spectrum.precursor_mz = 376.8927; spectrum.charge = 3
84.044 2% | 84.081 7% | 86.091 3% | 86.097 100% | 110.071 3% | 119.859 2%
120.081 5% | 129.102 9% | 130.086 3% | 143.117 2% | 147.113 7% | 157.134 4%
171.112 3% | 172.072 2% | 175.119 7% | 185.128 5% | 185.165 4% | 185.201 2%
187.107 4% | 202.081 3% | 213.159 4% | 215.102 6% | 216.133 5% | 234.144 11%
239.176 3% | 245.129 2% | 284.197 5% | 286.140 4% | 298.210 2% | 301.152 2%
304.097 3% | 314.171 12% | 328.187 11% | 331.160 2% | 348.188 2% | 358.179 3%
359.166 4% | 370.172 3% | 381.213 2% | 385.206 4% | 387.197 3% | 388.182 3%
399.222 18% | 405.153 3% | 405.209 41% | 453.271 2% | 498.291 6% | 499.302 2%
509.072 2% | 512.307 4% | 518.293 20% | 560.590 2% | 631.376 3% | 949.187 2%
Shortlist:
1) VDVLALIGNSK (firm)
Elemental formula: C50H89N13O16 | Share of listed intensity explained: 81% | Bonds covered: 8 of 10 | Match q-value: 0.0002 | Stretches of unproven order: V1-D2, L4-A5
Matched peaks: 147.113 -> y1 | 234.144 -> y2 | 348.188 -> y3 | 405.209 -> y4 | 518.293 -> y5 | 631.376 -> y6 | 215.102 -> b2 | 314.171 -> b3 | 498.291 -> b5 | 129.102 -> y1-H2O | 130.086 -> y1-NH3 | 216.133 -> y2-H2O | 331.160 -> y3-NH3 | 387.197 -> y4-H2O | 388.182 -> y4-NH3 | 187.107 -> a2 | 143.117 -> internal IG-CO | 157.134 -> internal LA-CO | 171.112 -> internal IG | 172.072 -> internal GN | 185.128 -> internal LA | 185.165 -> internal VL-CO | 202.081 -> internal NS | 213.159 -> internal VL | 284.197 -> internal VLA | 298.210 -> internal LAL | 328.187 -> internal DVL | 399.222 -> internal DVLA | 84.081 -> imm K-NH3 | 86.097 -> imm L/I

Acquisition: Taxon: Maribacter sp. MAR_2009_72. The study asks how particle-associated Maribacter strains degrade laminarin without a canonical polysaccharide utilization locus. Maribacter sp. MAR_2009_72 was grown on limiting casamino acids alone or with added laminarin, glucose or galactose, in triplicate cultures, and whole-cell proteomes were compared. The digesting enzyme was trypsin. Fragmentation by HCD; spectra measured on Q Exactive HF.